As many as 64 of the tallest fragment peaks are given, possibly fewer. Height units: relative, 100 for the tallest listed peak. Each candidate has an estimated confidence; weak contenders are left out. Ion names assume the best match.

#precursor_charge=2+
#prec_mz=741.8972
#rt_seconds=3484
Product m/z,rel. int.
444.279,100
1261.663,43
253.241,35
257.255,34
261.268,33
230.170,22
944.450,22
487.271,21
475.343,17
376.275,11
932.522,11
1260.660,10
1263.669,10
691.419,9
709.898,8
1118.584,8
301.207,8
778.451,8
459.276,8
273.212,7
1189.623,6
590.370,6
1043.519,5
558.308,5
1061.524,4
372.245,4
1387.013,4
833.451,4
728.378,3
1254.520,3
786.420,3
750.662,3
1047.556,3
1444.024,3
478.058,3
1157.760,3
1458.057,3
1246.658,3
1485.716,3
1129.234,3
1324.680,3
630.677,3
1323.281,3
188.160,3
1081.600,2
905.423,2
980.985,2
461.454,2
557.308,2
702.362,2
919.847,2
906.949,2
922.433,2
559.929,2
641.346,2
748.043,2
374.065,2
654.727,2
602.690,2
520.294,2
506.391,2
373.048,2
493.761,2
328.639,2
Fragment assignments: tag ion 230.170 | a(1) 273.212 | b(1) 301.207 | b(2) 372.245 | y(1) 376.275 | a(3) 459.276 | y(2) 475.343 | b(3) 487.271 | b(4) 558.308 | y(3) 590.370 | b(5)-CH4SO 641.346 | y(4) 691.419 | parent-CH4SO++ 709.898 | b(6)-CH4SO 728.378 | y(5) 778.451 | y(7)-CH4SO 932.522 | b(8)-CH4SO 944.450 | b(9)-CH4SO 1043.519 | y(8)-CH4SO 1047.556 | y(9)-CH4SO 1118.584
Candidates, best first: {"[+229.1629]-AADAM[+15.9949]STDVK[+229.1629]": "almost certain, 99%"}
Modified residues: a TMT 6/10/11-plex tag on the N-terminus, oxidation on M5 and a TMT 6/10/11-plex tag on K10
Molecular formula: C56[13C]8H109N13[15N]2O22S
Mass error: -0.2 ppm
Share of listed intensity explained: 34%
Cleavages seen: 9 of 9
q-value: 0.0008
From protein: Protein disulfide-isomerase (MGAL_10B041861, A0A8B6G1S8)
Protein's organism: Mytilus galloprovincialis
Order not shown by the fragments: none

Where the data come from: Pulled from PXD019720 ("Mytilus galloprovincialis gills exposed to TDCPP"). Source species: Mytilus galloprovincialis. Sample conditions: run type: fraction series; material: gills; mixed conditions: control, solvent control (acetone) and TDCPP 10 µg/L at 7 and 28 days; extract: high pH reversed-phase peptide fraction; fraction: fraction 3. The peptides result from digestion with trypsin. Instrument = LTQ Orbitrap Elite.